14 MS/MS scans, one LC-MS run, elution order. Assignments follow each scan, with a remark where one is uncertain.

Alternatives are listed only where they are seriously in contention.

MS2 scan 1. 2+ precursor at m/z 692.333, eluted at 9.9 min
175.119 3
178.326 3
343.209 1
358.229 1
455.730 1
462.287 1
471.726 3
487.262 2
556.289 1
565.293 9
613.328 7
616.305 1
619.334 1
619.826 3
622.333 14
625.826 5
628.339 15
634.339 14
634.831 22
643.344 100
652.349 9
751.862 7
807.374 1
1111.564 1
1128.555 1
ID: (+229.16)-GAS(+79.97)SREGSPAR
Posterior probability: 55%
Alternative assignments: (+229.16)-GASS(+79.97)REGSPAR (confidence 45%)
These differ only in where the modification sits.
Annotated peaks (top candidate):
175.119 3 y_1
178.326 3 none
343.209 1 y_3
358.229 1 b_2
455.730 1 none
462.287 1 none
471.726 3 none
487.262 2 y_5
556.289 1 b_10-H3PO4 2+
565.293 9 none
613.328 7 none
616.305 1 y_6
619.334 1 none
619.826 3 none
622.333 14 none
625.826 5 none
628.339 15 none
634.339 14 none
634.831 22 none
643.344 100 p-H3PO4 2+
652.349 9 none
751.862 7 none
807.374 1 none
1111.564 1 b_10-H3PO4
1128.555 1 none

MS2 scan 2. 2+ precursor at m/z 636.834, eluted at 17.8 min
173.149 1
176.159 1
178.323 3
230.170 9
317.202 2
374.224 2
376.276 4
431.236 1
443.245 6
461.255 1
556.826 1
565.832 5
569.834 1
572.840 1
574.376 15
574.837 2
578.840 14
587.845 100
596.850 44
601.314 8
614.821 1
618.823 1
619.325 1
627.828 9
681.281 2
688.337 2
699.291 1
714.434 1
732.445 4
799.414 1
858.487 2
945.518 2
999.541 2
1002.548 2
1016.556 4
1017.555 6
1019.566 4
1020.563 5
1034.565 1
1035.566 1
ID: (+229.16)-SGS(+79.97)GTPTK(+229.16)
Posterior probability: 80%
Alternative assignments: (+229.16)-SGSGT(+79.97)PTK(+229.16) (confidence 20%)
These differ only in where the modification sits.
Annotated peaks (top candidate):
173.149 1 none
176.159 1 none
178.323 3 none
230.170 9 intact tag
317.202 2 b_1
374.224 2 b_2
376.276 4 y_1
431.236 1 none
443.245 6 b_3-H3PO4
461.255 1 none
556.826 1 none
565.832 5 none
569.834 1 none
572.840 1 none
574.376 15 y_3
574.837 2 none
578.840 14 none
587.845 100 p-H3PO4 2+
596.850 44 none
601.314 8 b_5-H3PO4
614.821 1 none
618.823 1 none
619.325 1 none
627.828 9 p-H2O 2+
681.281 2 b_5-H2O
688.337 2 none
699.291 1 b_5
714.434 1 y_5-H2O
732.445 4 y_5
799.414 1 b_7-H3PO4
858.487 2 y_7-H3PO4
945.518 2 none
999.541 2 none
1002.548 2 none
1016.556 4 none
1017.555 6 none
1019.566 4 none
1020.563 5 none
1034.565 1 none
1035.566 1 none

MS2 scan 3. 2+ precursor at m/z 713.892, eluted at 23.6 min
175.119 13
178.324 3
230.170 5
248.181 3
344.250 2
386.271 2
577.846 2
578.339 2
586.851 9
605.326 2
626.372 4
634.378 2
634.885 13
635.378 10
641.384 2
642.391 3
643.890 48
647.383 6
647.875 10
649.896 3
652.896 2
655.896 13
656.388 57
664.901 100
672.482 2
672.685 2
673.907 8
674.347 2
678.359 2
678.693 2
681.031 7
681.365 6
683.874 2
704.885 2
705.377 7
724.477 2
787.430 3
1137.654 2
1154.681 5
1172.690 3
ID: (+229.16)-RRLS(+79.97)STLER
Posterior probability: 95%
Alternative assignments: none found
Modified residues: a TMT 6/10/11-plex tag on the N-terminus and phosphorylation on S4 | Intensity explained: 39%
Annotated peaks:
175.119 13 y_1
178.324 3 none
230.170 5 intact tag
248.181 3 none
344.250 2 none
386.271 2 b_1
577.846 2 b_8-H3PO4 2+
578.339 2 none
586.851 9 none
605.326 2 y_5
626.372 4 none
634.378 2 none
634.885 13 none
635.378 10 none
641.384 2 none
642.391 3 none
643.890 48 none
647.383 6 none
647.875 10 none
649.896 3 none
652.896 2 none
655.896 13 none
656.388 57 none
664.901 100 p-H3PO4 2+
672.482 2 none
672.685 2 none
673.907 8 none
674.347 2 y_6-H3PO4
678.359 2 none
678.693 2 none
681.031 7 none
681.365 6 none
683.874 2 none
704.885 2 p-H2O 2+
705.377 7 p-NH3 2+
724.477 2 b_4-H3PO4
787.430 3 y_7-H3PO4
1137.654 2 none
1154.681 5 b_8-H3PO4
1172.690 3 none

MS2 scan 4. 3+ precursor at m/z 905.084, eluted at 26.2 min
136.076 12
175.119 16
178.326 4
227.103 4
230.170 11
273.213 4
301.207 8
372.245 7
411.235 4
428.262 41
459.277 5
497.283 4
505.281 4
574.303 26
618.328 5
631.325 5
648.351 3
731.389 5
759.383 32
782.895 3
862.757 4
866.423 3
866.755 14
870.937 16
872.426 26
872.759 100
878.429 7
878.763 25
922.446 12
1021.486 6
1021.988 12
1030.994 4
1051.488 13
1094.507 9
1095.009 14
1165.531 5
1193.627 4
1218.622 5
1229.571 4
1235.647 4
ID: (+229.16)-AASDGQYENQSPEATSPRS(+79.97)PGVR
Posterior probability: 90%
Alternative assignments: (+229.16)-AASDGQYENQSPEATS(+79.97)PRSPGVR (confidence 5%)
These differ only in where the modification sits.
Modified residues: a TMT 6/10/11-plex tag on the N-terminus and phosphorylation on S19 | Intensity explained: 61%
Annotated peaks (top candidate):
136.076 12 immonium Y
175.119 16 y_1
178.326 4 none
227.103 4 int(PE)
230.170 11 intact tag
273.213 4 a_1
301.207 8 b_1
372.245 7 b_2
411.235 4 y_4-NH3
428.262 41 y_4
459.277 5 b_3
497.283 4 y_5-H3PO4
505.281 4 y_10-H3PO4 2+
574.303 26 b_4
618.328 5 y_12-H3PO4 2+
631.325 5 b_5
648.351 3 none
731.389 5 a_6
759.383 32 b_6
782.895 3 y_15-H3PO4 2+
862.757 4 none
866.423 3 none
866.755 14 none
870.937 16 none
872.426 26 p-H3PO4 3+
872.759 100 none
878.429 7 none
878.763 25 none
922.446 12 b_7
1021.486 6 y_19-H3PO4 2+
1021.988 12 y_19-H3PO4 2+ 13C
1030.994 4 none
1051.488 13 b_8
1094.507 9 b_19-H3PO4 2+
1095.009 14 b_19-H3PO4 2+ 13C
1165.531 5 b_9
1193.627 4 none
1218.622 5 none
1229.571 4 none
1235.647 4 y_12-H3PO4

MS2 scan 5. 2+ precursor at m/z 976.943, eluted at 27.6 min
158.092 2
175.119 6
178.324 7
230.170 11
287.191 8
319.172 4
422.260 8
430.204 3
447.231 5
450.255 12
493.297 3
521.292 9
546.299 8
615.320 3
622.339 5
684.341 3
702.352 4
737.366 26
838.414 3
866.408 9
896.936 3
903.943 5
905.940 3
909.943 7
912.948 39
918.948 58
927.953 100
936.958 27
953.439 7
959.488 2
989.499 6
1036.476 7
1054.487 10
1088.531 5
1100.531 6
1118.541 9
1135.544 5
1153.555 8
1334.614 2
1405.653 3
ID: (+229.16)-GYATDESTVSS(+79.97)VQGSR
Posterior probability: 85%
Alternative assignments: (+229.16)-GYATDESTVS(+79.97)SVQGSR (confidence 10%)
These differ only in where the modification sits.
Modified residues: a TMT 6/10/11-plex tag on the N-terminus and phosphorylation on S11 | Intensity explained: 63%
Annotated peaks (top candidate):
158.092 2 y_1-NH3
175.119 6 y_1
178.324 7 none
230.170 11 intact tag
287.191 8 b_1
319.172 4 y_3
422.260 8 a_2
430.204 3 y_4-NH3
447.231 5 y_4
450.255 12 b_2
493.297 3 a_3
521.292 9 b_3
546.299 8 y_5
615.320 3 y_6-H3PO4
622.339 5 b_4
684.341 3 none
702.352 4 y_7-H3PO4
737.366 26 b_5
838.414 3 a_6
866.408 9 b_6
896.936 3 none
903.943 5 none
905.940 3 none
909.943 7 none
912.948 39 none
918.948 58 none
927.953 100 p-H3PO4 2+
936.958 27 none
953.439 7 b_7
959.488 2 none
989.499 6 y_10-H3PO4
1036.476 7 b_8-H2O
1054.487 10 b_8
1088.531 5 none
1100.531 6 none
1118.541 9 y_11-H3PO4
1135.544 5 b_9-H2O
1153.555 8 b_9
1334.614 2 y_13-H3PO4
1405.653 3 y_14-H3PO4

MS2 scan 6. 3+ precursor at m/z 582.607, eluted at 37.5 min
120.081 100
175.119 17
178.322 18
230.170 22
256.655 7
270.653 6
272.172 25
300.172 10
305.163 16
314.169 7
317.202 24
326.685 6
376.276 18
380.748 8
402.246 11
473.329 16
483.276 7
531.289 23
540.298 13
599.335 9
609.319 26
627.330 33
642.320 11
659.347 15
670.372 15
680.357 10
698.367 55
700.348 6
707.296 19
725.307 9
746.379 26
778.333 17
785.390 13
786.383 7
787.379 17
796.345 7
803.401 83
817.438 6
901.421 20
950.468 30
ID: (+229.16)-SPS(+79.97)GSAFGSQENLR
Posterior probability: 95%
Alternative assignments: (+229.16)-S(+79.97)PSGSAFGSQENLR (confidence 5%)
These differ only in where the modification sits.
Modified residues: a TMT 6/10/11-plex tag on the N-terminus and phosphorylation on S3 | Intensity explained: 68%
Annotated peaks (top candidate):
120.081 100 immonium F
175.119 17 y_1
178.322 18 none
230.170 22 intact tag
256.655 7 none
270.653 6 none
272.172 25 none
300.172 10 none
305.163 16 none
314.169 7 none
317.202 24 b_1
326.685 6 none
376.276 18 none
380.748 8 none
402.246 11 y_3
473.329 16 none
483.276 7 b_3-H3PO4
531.289 23 y_4
540.298 13 b_4-H3PO4
599.335 9 none
609.319 26 none
627.330 33 b_5-H3PO4
642.320 11 y_5-NH3
659.347 15 y_5
670.372 15 none
680.357 10 none
698.367 55 b_6-H3PO4
700.348 6 none
707.296 19 b_5-H2O
725.307 9 b_5
746.379 26 y_6
778.333 17 b_6-H2O
785.390 13 y_7-H2O
786.383 7 none
787.379 17 none
796.345 7 b_6
803.401 83 y_7
817.438 6 none
901.421 20 none
950.468 30 y_8

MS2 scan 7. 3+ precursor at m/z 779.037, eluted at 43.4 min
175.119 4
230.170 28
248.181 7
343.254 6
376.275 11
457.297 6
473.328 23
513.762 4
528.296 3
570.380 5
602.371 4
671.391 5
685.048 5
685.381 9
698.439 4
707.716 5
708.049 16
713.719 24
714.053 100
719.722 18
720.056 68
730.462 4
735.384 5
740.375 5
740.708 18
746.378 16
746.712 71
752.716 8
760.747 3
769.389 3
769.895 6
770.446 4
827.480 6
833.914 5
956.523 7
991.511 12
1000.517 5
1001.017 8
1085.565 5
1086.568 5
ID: (+229.16)-LNLQEEEGS(+79.97)TRS(+79.97)EPK(+229.16)
Posterior probability: 75%
Alternative assignments: (+229.16)-LNLQEEEGST(+79.97)RS(+79.97)EPK(+229.16) (confidence 10%); (+229.16)-LNLQEEEGS(+79.97)T(+79.97)RSEPK(+229.16) (confidence 10%)
These differ only in where the modification sits.
Annotated peaks (top candidate):
175.119 4 none
230.170 28 intact tag
248.181 7 none
343.254 6 b_1
376.275 11 y_1
457.297 6 b_2
473.328 23 y_2
513.762 4 y_6 2+
528.296 3 none
570.380 5 b_3
602.371 4 y_3
671.391 5 y_4-H3PO4
685.048 5 none
685.381 9 none
698.439 4 b_4
707.716 5 none
708.049 16 none
713.719 24 none
714.053 100 none
719.722 18 none
720.056 68 none
730.462 4 none
735.384 5 none
740.375 5 none
740.708 18 none
746.378 16 p-H3PO4 3+
746.712 71 none
752.716 8 none
760.747 3 none
769.389 3 none
769.895 6 none
770.446 4 none
827.480 6 b_5
833.914 5 none
956.523 7 b_6
991.511 12 none
1000.517 5 none
1001.017 8 none
1085.565 5 b_7
1086.568 5 b_7 13C

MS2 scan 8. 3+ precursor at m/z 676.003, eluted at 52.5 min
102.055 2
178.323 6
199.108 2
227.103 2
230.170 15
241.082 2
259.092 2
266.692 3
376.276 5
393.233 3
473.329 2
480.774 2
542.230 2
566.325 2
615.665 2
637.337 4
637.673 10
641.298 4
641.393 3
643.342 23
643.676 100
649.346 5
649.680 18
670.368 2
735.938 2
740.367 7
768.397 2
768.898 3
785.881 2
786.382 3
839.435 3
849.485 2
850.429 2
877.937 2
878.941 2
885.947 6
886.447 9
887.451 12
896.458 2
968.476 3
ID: (+229.16)-YC(+45.99)VVVENS(+79.97)TGSRK(+229.16)
Posterior probability: 45%
Alternative assignments: (+229.16)-YC(+45.99)VVVENSTGS(+79.97)RK(+229.16) (confidence 35%); (+229.16)-YC(+45.99)VVVENST(+79.97)GSRK(+229.16) (confidence 20%)
These differ only in where the modification sits.
Annotated peaks (top candidate):
102.055 2 immonium E
178.323 6 none
199.108 2 none
227.103 2 none
230.170 15 intact tag
241.082 2 none
259.092 2 none
266.692 3 y_2 2+
376.276 5 y_1
393.233 3 b_1
473.329 2 none
480.774 2 y_7-H3PO4 2+
542.230 2 b_2
566.325 2 none
615.665 2 none
637.337 4 none
637.673 10 none
641.298 4 b_3
641.393 3 none
643.342 23 p-H3PO4 3+
643.676 100 none
649.346 5 none
649.680 18 none
670.368 2 none
735.938 2 none
740.367 7 b_4
768.397 2 y_12-H3PO4 2+
768.898 3 y_12-H3PO4 2+ 13C
785.881 2 none
786.382 3 none
839.435 3 b_5
849.485 2 none
850.429 2 none
877.937 2 none
878.941 2 none
885.947 6 none
886.447 9 none
887.451 12 none
896.458 2 none
968.476 3 b_6

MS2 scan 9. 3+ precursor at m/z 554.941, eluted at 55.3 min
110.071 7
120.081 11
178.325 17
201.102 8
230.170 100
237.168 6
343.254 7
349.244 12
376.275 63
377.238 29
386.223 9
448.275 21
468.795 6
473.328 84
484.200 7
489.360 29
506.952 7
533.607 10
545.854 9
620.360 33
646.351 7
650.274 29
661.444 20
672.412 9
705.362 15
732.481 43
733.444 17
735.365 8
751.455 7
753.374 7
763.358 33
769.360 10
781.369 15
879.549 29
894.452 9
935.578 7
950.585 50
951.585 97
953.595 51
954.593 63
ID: (+229.16)-SS(+79.97)PSIIC(+45.99)M(+15.99)PK(+229.16)
Posterior probability: 85%
Alternative assignments: (+229.16)-S(+79.97)SPSIIC(+45.99)M(+15.99)PK(+229.16) (confidence 15%)
These differ only in where the modification sits.
Modified residues: a TMT 6/10/11-plex tag on the N-terminus, phosphorylation on S2, methylthio (MMTS) blocking on C7, oxidation on M8 and a TMT 6/10/11-plex tag on K10 | Intensity explained: 43%
Annotated peaks (top candidate):
110.071 7 none
120.081 11 none
178.325 17 none
201.102 8 none
230.170 100 intact tag
237.168 6 y_2 2+
343.254 7 none
349.244 12 none
376.275 63 y_1
377.238 29 none
386.223 9 b_2-H3PO4
448.275 21 none
468.795 6 none
473.328 84 y_2
484.200 7 b_2
489.360 29 none
506.952 7 none
533.607 10 p-CH4SO 3+
545.854 9 none
620.360 33 y_3
646.351 7 none
650.274 29 b_4-H2O
661.444 20 none
672.412 9 none
705.362 15 y_4-CH4SO
732.481 43 none
733.444 17 none
735.365 8 none
751.455 7 none
753.374 7 a_5
763.358 33 b_5-H2O
769.360 10 y_4
781.369 15 b_5
879.549 29 none
894.452 9 b_6
935.578 7 none
950.585 50 none
951.585 97 none
953.595 51 none
954.593 63 none

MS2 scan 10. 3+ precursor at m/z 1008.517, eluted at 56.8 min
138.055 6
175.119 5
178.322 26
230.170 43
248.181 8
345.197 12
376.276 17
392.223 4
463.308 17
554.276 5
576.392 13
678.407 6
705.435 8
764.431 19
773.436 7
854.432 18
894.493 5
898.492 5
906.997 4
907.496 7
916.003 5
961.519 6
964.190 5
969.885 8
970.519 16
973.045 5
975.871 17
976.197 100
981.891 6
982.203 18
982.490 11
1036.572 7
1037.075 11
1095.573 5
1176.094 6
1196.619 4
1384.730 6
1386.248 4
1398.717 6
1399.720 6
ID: (+229.16)-LRS(+79.97)K(+229.16)EATEGDTTTLQC(+45.99)ELSK(+229.16)
Posterior probability: 50%
Alternative assignments: (+229.16)-LRSK(+229.16)EAT(+79.97)EGDTTTLQC(+45.99)ELSK(+229.16) (confidence 50%)
These differ only in where the modification sits.
Annotated peaks (top candidate):
138.055 6 none
175.119 5 none
178.322 26 none
230.170 43 intact tag
248.181 8 none
345.197 12 none
376.276 17 y_1
392.223 4 none
463.308 17 y_2
554.276 5 none
576.392 13 y_3
678.407 6 b_8-H3PO4 2+
705.435 8 y_4
764.431 19 b_10-H3PO4 2+
773.436 7 none
854.432 18 y_5
894.493 5 none
898.492 5 none
906.997 4 none
907.496 7 none
916.003 5 b_13-H3PO4 2+
961.519 6 none
964.190 5 none
969.885 8 none
970.519 16 none
973.045 5 none
975.871 17 none
976.197 100 none
981.891 6 none
982.203 18 none
982.490 11 y_6
1036.572 7 b_15-H3PO4 2+
1037.075 11 b_15-H3PO4 2+ 13C
1095.573 5 y_7
1176.094 6 none
1196.619 4 y_8
1384.730 6 none
1386.248 4 none
1398.717 6 y_10
1399.720 6 y_10 13C

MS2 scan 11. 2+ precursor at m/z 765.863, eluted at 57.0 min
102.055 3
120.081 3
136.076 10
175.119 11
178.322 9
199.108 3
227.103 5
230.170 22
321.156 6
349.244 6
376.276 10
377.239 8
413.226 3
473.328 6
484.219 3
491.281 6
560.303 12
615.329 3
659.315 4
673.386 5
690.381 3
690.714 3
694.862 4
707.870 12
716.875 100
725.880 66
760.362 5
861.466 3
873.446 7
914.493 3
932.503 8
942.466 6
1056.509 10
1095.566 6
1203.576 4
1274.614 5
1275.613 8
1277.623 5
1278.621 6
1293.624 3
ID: (+229.16)-FNS(+79.97)ITSAYYR
Posterior probability: 99%
Alternative assignments: none found
Modified residues: a TMT 6/10/11-plex tag on the N-terminus and phosphorylation on S3 | Intensity explained: 59%
Annotated peaks:
102.055 3 none
120.081 3 immonium F
136.076 10 immonium Y
175.119 11 y_1
178.322 9 none
199.108 3 none
227.103 5 none
230.170 22 intact tag
321.156 6 y_2-NH3
349.244 6 a_1
376.276 10 none
377.239 8 b_1
413.226 3 none
473.328 6 none
484.219 3 y_3-NH3
491.281 6 b_2
560.303 12 b_3-H3PO4
615.329 3 none
659.315 4 y_5
673.386 5 b_4-H3PO4
690.381 3 none
690.714 3 none
694.862 4 none
707.870 12 none
716.875 100 p-H3PO4 2+
725.880 66 none
760.362 5 y_6
861.466 3 b_6-H3PO4
873.446 7 y_7
914.493 3 none
932.503 8 b_7-H3PO4
942.466 6 y_8-H3PO4
1056.509 10 y_9-H3PO4
1095.566 6 b_8-H3PO4
1203.576 4 none
1274.614 5 none
1275.613 8 none
1277.623 5 none
1278.621 6 none
1293.624 3 none

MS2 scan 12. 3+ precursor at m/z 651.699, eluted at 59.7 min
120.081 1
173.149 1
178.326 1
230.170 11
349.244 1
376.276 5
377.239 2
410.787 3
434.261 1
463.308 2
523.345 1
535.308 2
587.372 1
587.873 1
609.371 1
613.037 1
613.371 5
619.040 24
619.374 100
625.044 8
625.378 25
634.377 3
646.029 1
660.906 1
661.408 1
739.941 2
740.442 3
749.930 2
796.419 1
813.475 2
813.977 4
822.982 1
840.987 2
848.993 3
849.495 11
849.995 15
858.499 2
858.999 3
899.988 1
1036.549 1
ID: (+229.16)-FGTFGGLGS(+79.97)K(+229.16)SK(+229.16)
Posterior probability: 99%
Alternative assignments: none found
Modified residues: a TMT 6/10/11-plex tag on the N-terminus, phosphorylation on S9, a TMT 6/10/11-plex tag on K10 and a TMT 6/10/11-plex tag on K12 | Intensity explained: 25%
Annotated peaks:
120.081 1 immonium F
173.149 1 none
178.326 1 none
230.170 11 intact tag
349.244 1 a_1
376.276 5 y_1
377.239 2 b_1
410.787 3 y_3 2+
434.261 1 b_2
463.308 2 y_2
523.345 1 none
535.308 2 b_3
587.372 1 y_8-H3PO4 2+
587.873 1 y_8-H3PO4 2+ 13C
609.371 1 none
613.037 1 none
613.371 5 none
619.040 24 p-H3PO4 3+
619.374 100 none
625.044 8 none
625.378 25 none
634.377 3 none
646.029 1 p-NH3 3+
660.906 1 y_9-H3PO4 2+
661.408 1 y_9-H3PO4 2+ 13C
739.941 2 y_11-H3PO4 2+
740.442 3 y_11-H3PO4 2+ 13C
749.930 2 none
796.419 1 b_6
813.475 2 none
813.977 4 none
822.982 1 none
840.987 2 none
848.993 3 none
849.495 11 none
849.995 15 none
858.499 2 none
858.999 3 none
899.988 1 none
1036.549 1 none

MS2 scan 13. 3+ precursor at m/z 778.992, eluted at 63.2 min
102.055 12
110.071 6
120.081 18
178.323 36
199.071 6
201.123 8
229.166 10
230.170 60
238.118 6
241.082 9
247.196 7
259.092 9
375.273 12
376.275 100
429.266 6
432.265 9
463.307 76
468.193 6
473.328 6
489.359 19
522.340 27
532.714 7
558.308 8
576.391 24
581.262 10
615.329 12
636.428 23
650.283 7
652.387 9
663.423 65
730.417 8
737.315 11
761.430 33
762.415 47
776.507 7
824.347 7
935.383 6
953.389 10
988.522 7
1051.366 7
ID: (+229.16)-TTC(+45.99)S(+79.97)SSEEDDC(+45.99)ISLSK(+229.16)
Posterior probability: 65%
Alternative assignments: (+229.16)-TTC(+45.99)SS(+79.97)SEEDDC(+45.99)ISLSK(+229.16) (confidence 25%); (+229.16)-TTC(+45.99)SSS(+79.97)EEDDC(+45.99)ISLSK(+229.16) (confidence 10%)
These differ only in where the modification sits.
Annotated peaks (top candidate):
102.055 12 immonium E
110.071 6 none
120.081 18 none
178.323 36 none
199.071 6 none
201.123 8 int(IS)
229.166 10 none
230.170 60 intact tag
238.118 6 none
241.082 9 int(EE-H2O)
247.196 7 none
259.092 9 int(EE)
375.273 12 none
376.275 100 y_1
429.266 6 none
432.265 9 b_2
463.307 76 y_2
468.193 6 none
473.328 6 none
489.359 19 none
522.340 27 none
532.714 7 none
558.308 8 none
576.391 24 y_3
581.262 10 b_3
615.329 12 none
636.428 23 none
650.283 7 b_4-H3PO4
652.387 9 none
663.423 65 y_4
730.417 8 none
737.315 11 b_5-H3PO4
761.430 33 none
762.415 47 none
776.507 7 y_5
824.347 7 b_6-H3PO4
935.383 6 none
953.389 10 b_7-H3PO4
988.522 7 none
1051.366 7 b_7

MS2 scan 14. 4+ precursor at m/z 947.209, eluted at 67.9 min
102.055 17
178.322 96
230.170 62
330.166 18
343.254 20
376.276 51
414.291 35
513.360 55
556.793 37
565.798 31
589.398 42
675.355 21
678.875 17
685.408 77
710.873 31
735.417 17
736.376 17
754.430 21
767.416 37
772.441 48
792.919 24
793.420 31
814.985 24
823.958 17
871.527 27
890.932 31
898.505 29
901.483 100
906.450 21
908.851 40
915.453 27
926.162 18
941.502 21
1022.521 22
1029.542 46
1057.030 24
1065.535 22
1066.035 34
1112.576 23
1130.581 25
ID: (+229.16)-LAVGDSEQTLDAESTLEDLSGHSVS(+79.97)GSSDK(+229.16)GR
Posterior probability: 25%
Alternative assignments: (+229.16)-LAVGDSEQTLDAESTLEDLSGHSVSGS(+79.97)SDK(+229.16)GR (confidence 20%); (+229.16)-LAVGDSEQTLDAESTLEDLSGHSVSGSS(+79.97)DK(+229.16)GR (confidence 15%); (+229.16)-LAVGDSEQTLDAESTLEDLSGHS(+79.97)VSGSSDK(+229.16)GR (confidence 15%)
These differ only in where the modification sits.
Annotated peaks (top candidate):
102.055 17 immonium E
178.322 96 none
230.170 62 intact tag
330.166 18 int(TLD)
343.254 20 b_1
376.276 51 none
414.291 35 b_2
513.360 55 b_3
556.793 37 none
565.798 31 none
589.398 42 y_3
675.355 21 none
678.875 17 none
685.408 77 b_5
710.873 31 none
735.417 17 none
736.376 17 y_13-H3PO4 2+
754.430 21 b_6-H2O
767.416 37 none
772.441 48 b_6
792.919 24 y_14-H3PO4 2+
793.420 31 y_14-H3PO4 2+ 13C
814.985 24 none
823.958 17 none
871.527 27 none
890.932 31 none
898.505 29 none
901.483 100 b_7
906.450 21 none
908.851 40 none
915.453 27 none
926.162 18 none
941.502 21 none
1022.521 22 none
1029.542 46 b_8
1057.030 24 none
1065.535 22 y_19-H3PO4 2+
1066.035 34 y_19-H3PO4 2+ 13C
1112.576 23 b_9-H2O
1130.581 25 b_9

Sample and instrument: The sample material stems from Mus musculus. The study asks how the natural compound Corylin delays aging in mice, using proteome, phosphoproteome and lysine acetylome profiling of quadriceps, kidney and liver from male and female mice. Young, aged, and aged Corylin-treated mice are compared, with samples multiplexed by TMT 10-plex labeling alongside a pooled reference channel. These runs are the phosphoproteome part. Conditions of this sample: strain: C57BL/6J; material: quadriceps muscle; extract: TiO2 phosphopeptide enrichment (acetyl-lysine flow-through); sex: male; mixed groups: young, aged, aged + Corylin, pooled reference. The sample was digested using trypsin. MS/MS acquired on Orbitrap Fusion Lumos.